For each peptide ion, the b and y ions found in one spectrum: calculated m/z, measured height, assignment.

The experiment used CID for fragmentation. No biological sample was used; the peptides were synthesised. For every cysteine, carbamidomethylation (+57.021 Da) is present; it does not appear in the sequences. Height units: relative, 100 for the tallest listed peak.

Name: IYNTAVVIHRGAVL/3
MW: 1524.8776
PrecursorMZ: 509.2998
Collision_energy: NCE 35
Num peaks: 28
231.1703 1 y2
258.1686 1 y5^2
277.1547 12 b2
326.6981 1 y6^2
359.2289 1 y4
383.2401 1 y7^2
391.1976 2 b3
432.7743 3 y8^2
482.3085 3 y9^2
492.2453 2 b4
515.3300 1 y5
517.8271 4 y10^2
563.2824 1 b5
568.3510 9 y11^2
584.3353 1 b10^2
612.8460 1 b11^2
625.3724 100 y12^2
648.3646 2 b12^2
652.3889 3 y6
662.3508 1 b6
697.8988 11 b13^2
706.9041 59 y13^2
761.4192 1 b7
765.4730 2 y7
864.5414 2 y8
963.6098 1 y9
1011.5622 1 b9
1034.6470 1 y10

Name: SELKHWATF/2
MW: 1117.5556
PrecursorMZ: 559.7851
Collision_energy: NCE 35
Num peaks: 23
166.0863 9 y1
217.0819 30 b2
267.1339 48 y2
298.1635 3 b5^2
330.1660 8 b3
331.1583 2 y5^2
338.1711 4 y3
391.2032 4 b6^2
395.2057 14 y6^2
426.7218 36 b7^2
451.7478 89 y7^2
458.2609 3 b4
477.2456 100 b8^2
516.2691 13 y8^2
524.2504 22 y4
595.3198 7 b5
661.3093 17 y5
781.3992 28 b6
789.4042 24 y6
852.4363 74 b7
902.4883 20 y7
953.4839 12 b8
1031.5309 1 y8

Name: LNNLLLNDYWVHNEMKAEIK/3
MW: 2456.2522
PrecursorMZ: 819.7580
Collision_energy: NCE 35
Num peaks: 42
260.1969 2 y2
294.6894 2 y5^2
342.1772 9 b3
360.2097 3 y6^2
389.2395 2 y3
455.2613 8 b4
460.2766 4 y4
481.7524 3 y8^2
550.2819 8 y9^2
568.3453 9 b5
588.3715 4 y5
599.8161 7 y10^2
681.4294 7 b6
692.8557 5 y11^2
719.4120 50 y6
748.3882 3 b12^2
774.3874 14 y12^2
795.4723 15 b7
805.4097 7 b13^2
831.9009 3 y13^2
848.4546 3 y7
869.9310 5 b14^2
888.9223 41 y14^2
910.4993 2 b8
935.4512 6 b15^2
945.4644 80 y15^2
962.4976 3 y8
999.4987 3 b16^2
1002.0064 100 y16^2
1035.0173 4 b17^2
1058.5485 32 y17^2
1073.5626 4 b9
1099.5386 24 b18^2
1099.5564 24 y9
1115.5699 40 y18^2
1172.5913 5 y19^2
1198.6249 4 y10
1259.6418 1 b10
1358.7103 1 b11
1384.7042 1 y11
1547.7675 1 y12
1776.8374 1 y14

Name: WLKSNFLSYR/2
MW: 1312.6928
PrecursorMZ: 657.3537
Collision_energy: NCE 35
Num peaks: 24
300.1707 8 b2
315.1739 1 b5^2
338.1823 2 y2
343.1870 1 y5^2
400.2085 1 y6^2
425.2143 11 y3
428.2656 3 b3
443.7245 1 y7^2
445.2502 1 b7^2
507.7720 100 y8^2
515.2977 5 b4
538.2984 10 y4
564.3140 18 y9^2
570.2979 2 b9^2
629.3406 9 b5
685.3668 9 y5
776.4090 3 b6
799.4097 19 y6
886.4418 88 y7
889.4930 4 b7
976.5251 1 b8
1014.5367 45 y8
1127.6207 4 y9
1139.5884 2 b9

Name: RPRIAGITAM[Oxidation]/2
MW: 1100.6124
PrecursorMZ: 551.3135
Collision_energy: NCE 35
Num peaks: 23
166.0532 19 y1
237.0903 11 y2
254.1611 46 b2
297.6954 5 b5^2
326.2061 6 b6^2
338.1380 9 y3
382.7481 13 b7^2
410.2623 11 b3
424.7366 15 y8^2
433.2720 23 b8^2
451.2221 12 y4
468.7905 100 b9^2
508.2436 7 y5
523.3463 31 b4
579.2807 2 y6
594.3834 4 b5
651.4049 3 b6
692.3647 6 y7
764.4890 6 b7
848.4658 48 y8
865.5366 3 b8
936.5737 26 b9
945.5186 18 y9

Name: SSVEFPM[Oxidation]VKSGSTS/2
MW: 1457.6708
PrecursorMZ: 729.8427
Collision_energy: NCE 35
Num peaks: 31
207.0975 1 y2
274.1397 2 b3
294.1296 1 y3
333.1768 1 y7^2
351.1510 1 y4
403.1823 10 b4
438.1831 3 y5
455.2209 6 y9^2
511.2548 2 b9^2
528.7551 8 y10^2
550.2507 22 b5
566.2780 19 y6
583.2816 6 b11^2
593.2764 10 y11^2
626.7975 7 b12^2
642.8107 10 y12^2
647.3035 5 b6
665.3464 8 y7
677.3214 27 b13^2
794.3389 3 b7
812.3818 4 y8
893.4073 13 b8
909.4346 100 y9
1021.5023 6 b9
1056.5031 47 y10
1108.5343 3 b10
1165.5558 3 b11
1185.5457 37 y11
1252.5878 8 b12
1284.6140 1 y12
1353.6355 1 b13

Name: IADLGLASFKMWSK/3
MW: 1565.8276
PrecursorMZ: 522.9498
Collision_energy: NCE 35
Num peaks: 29
185.1284 5 b2
234.1448 1 y2
276.1360 1 y4^2
300.1554 3 b3
340.1834 1 y5^2
413.2395 2 b4
420.2242 1 y3
457.2336 1 y7^2
470.2609 1 b5
492.7522 1 y8^2
508.7924 1 b10^2
549.2943 2 y9^2
551.2646 1 y4
574.3126 1 b11^2
577.8050 10 y10^2
583.3450 1 b6
634.3470 8 y11^2
654.3821 2 b7
679.3596 1 y5
691.8605 100 y12^2
710.8683 1 b13^2
727.3790 45 y13^2
741.4141 1 b8
826.4280 1 y6
888.4825 1 b9
913.4600 1 y7
984.4971 1 y8
1016.5775 1 b10
1147.6180 1 b11

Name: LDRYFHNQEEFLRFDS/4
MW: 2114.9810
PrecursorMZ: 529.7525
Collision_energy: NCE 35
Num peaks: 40
221.0768 1 y2
229.1183 1 b2
262.6268 1 y4^2
316.1559 1 b7^3
319.1689 5 y5^2
348.1792 1 b5^2
368.1452 3 y3
385.2194 1 b3
392.7030 21 y6^2
401.8562 9 b9^3
444.8704 48 b10^3
457.2243 4 y7^2
473.7301 6 b7^2
474.5530 5 y11^3
493.8932 12 b11^3
523.5758 1 y12^3
524.2463 7 y4
531.5880 1 b12^3
537.7594 4 b8^2
548.2827 1 b4
577.9302 3 y13^3
602.2807 20 b9^2
629.9639 1 y14^3
632.6444 18 b14^3
637.3304 22 y5
642.7964 2 y10^2
666.8020 100 b10^2
668.3063 23 y15^3
670.9868 48 b15^3
695.3511 45 b5
711.3259 4 y11^2
740.3362 59 b11^2
784.3988 14 y6
832.4100 1 b6
866.3917 1 y13^2
913.4414 3 y7
944.4423 1 y14^2
946.4530 1 b7
1042.4840 1 y8
1170.5426 1 y9

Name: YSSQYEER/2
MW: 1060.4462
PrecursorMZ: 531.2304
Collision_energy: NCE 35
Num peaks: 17
175.1190 5 y1
251.1026 31 b2
298.6374 1 y4^2
304.1616 16 y2
338.1347 1 b3
362.6667 1 y5^2
406.1827 16 y6^2
433.2041 23 y3
449.6987 5 y7^2
466.1932 8 b4
596.2675 54 y4
629.2566 5 b5
724.3260 18 y5
758.2991 4 b6
811.3581 100 y6
887.3417 2 b7
898.3901 20 y7

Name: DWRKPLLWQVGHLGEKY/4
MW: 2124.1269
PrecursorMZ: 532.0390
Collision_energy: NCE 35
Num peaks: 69
155.5917 1 y2^2
182.0812 16 y1
196.1080 1 b4^3
220.1130 1 y3^2
228.4590 1 b5^3
229.6110 1 b3^2
248.6237 1 y4^2
249.4659 1 y6^3
266.1537 1 b6^3
268.4731 1 y7^3
293.6584 4 b4^2
301.4959 1 y8^3
302.1135 5 b2
303.8484 1 b7^3
305.1658 10 y5^2
310.1761 11 y2
342.1848 3 b5^2
344.1821 1 y9^3
365.8748 2 b8^3
373.6952 13 y6^2
398.7269 10 b6^2
402.2060 5 y7^2
406.2085 6 y10^3
408.5610 3 b9^3
439.2187 4 y3
441.5838 18 b10^3
443.9032 4 y11^3
451.7402 6 y8^2
455.2689 19 b7^2
458.2146 17 b3
460.5909 3 b11^3
481.5979 2 y12^3
496.2402 54 y4
506.2773 88 b12^3
513.9488 28 y13^3
515.7695 9 y9^2
543.9719 15 b13^3
556.6471 6 y14^3
562.9791 11 b14^3
586.3096 17 b4
608.6808 60 y15^3
608.8091 60 y10^2
609.3243 100 y5
612.3378 26 b9^2
661.8720 13 b10^2
665.3511 42 y11^2
670.7073 4 y16^3
683.3624 3 b5
690.3828 31 b11^2
746.3832 11 y6
758.9122 89 b12^2
770.4196 9 y13^2
796.4464 7 b6
803.4046 14 y7
815.4543 8 b13^2
834.4670 2 y14^2
843.9650 6 b14^2
902.4730 10 y8
908.4863 33 b15^2
909.5305 20 b7
912.5176 1 y15^2
972.5338 1 b16^2
1005.5573 1 y16^2
1030.5316 3 y9
1095.6099 1 b8
1216.6110 1 y10
1223.6683 1 b9
1322.7368 1 b10
1379.7583 1 b11

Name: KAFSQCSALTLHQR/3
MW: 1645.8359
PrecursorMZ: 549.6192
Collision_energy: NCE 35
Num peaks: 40
174.1075 1 b3^2
175.1190 3 y1
200.1394 2 b2
220.6219 6 y3^2
277.1639 5 y4^2
281.6528 2 b5^2
303.1775 18 y2
327.6877 11 y5^2
347.2078 3 b3
384.2298 11 y6^2
405.1842 2 b7^2
419.7483 2 y7^2
434.2398 2 b4
440.2365 55 y3
463.2643 3 y8^2
497.2448 16 b9^2
543.2797 52 y9^2
547.7686 1 b10^2
553.3205 4 y4
562.2984 3 b5
604.3106 1 b11^2
607.3090 3 y10^2
650.8250 20 y11^2
654.3682 64 y5
672.8401 15 b12^2
722.3290 3 b6
724.3592 62 y12^2
736.8694 7 b13^2
759.8777 100 y13^2
767.4523 22 y6
809.3610 5 b7
838.4894 8 y7
880.3982 28 b8
925.5214 4 y8
993.4822 8 b9
1085.5520 1 y9
1094.5299 6 b10
1207.6140 4 b11
1213.6106 1 y10
1344.6729 1 b12

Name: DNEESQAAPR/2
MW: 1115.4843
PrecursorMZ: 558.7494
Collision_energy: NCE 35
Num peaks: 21
175.1190 7 y1
230.0771 12 b2
271.6559 1 y5^2
272.1717 100 y2
315.1719 1 y6^2
343.2088 65 y3
359.1198 12 b3
379.6932 1 y7^2
414.2459 50 y4
444.2145 20 y8^2
488.1623 15 b4
501.2360 7 y9^2
542.3045 18 y5
575.1943 7 b5
629.3365 31 y6
703.2529 16 b6
758.3792 36 y7
774.2900 29 b7
845.3271 43 b8
887.4218 18 y8
942.3799 2 b9

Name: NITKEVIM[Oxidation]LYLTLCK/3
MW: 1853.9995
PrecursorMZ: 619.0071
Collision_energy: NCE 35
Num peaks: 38
228.1343 6 b2
229.1421 2 b4^2
261.1412 2 y4^2
307.1435 3 y2
317.6833 1 y5^2
329.1819 1 b3
343.1976 1 b6^2
399.2149 1 y6^2
420.2275 9 y3
455.7570 1 y7^2
457.2769 2 b4
473.2573 15 b8^2
521.2752 28 y4
529.2747 30 y8^2
529.7994 30 b9^2
585.8167 5 y9^2
586.3195 7 b5
611.3311 14 b10^2
634.3593 28 y5
635.3509 11 y10^2
667.8730 18 b11^2
685.3879 4 b6
699.8722 2 y11^2
718.3969 14 b12^2
763.9197 4 y12^2
774.9389 3 b13^2
797.4226 16 y6
798.4720 13 b7
814.4435 100 y13^2
854.9542 5 b14^2
870.9855 1 y14^2
910.5067 7 y7
945.5074 5 b8
1057.5420 2 y8
1058.5914 9 b9
1221.6548 1 b10
1334.7389 1 b11
1398.7372 1 y11